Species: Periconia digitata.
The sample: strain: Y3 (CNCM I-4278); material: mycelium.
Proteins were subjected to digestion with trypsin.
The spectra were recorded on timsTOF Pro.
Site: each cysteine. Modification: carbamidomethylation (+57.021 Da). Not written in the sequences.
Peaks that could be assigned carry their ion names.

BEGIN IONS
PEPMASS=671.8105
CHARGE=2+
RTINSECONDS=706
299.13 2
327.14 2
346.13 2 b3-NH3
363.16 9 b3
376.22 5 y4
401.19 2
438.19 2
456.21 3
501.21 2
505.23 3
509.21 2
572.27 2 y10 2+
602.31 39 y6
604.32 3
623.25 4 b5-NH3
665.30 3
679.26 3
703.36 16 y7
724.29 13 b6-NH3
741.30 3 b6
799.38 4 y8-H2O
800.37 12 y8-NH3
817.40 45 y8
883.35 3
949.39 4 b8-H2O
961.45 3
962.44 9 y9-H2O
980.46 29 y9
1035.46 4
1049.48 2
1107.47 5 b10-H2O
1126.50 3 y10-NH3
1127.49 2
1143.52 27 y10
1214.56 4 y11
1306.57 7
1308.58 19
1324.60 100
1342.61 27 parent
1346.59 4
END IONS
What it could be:
#1 QAYYNTPESAAK (prob. 0.99)
Modifications: none
Calculated monoisotopic mass: 1341.6201 Da
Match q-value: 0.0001
Protein: NADP-dependent oxidoreductase domain-containing protein (PDIGIT_LOCUS3371, A0A9W4U8X3)
Protein's organism: Periconia digitata
Measured neutral mass: 1341.606 Da
Residues whose order the peaks leave open: P7-E8, S9-K12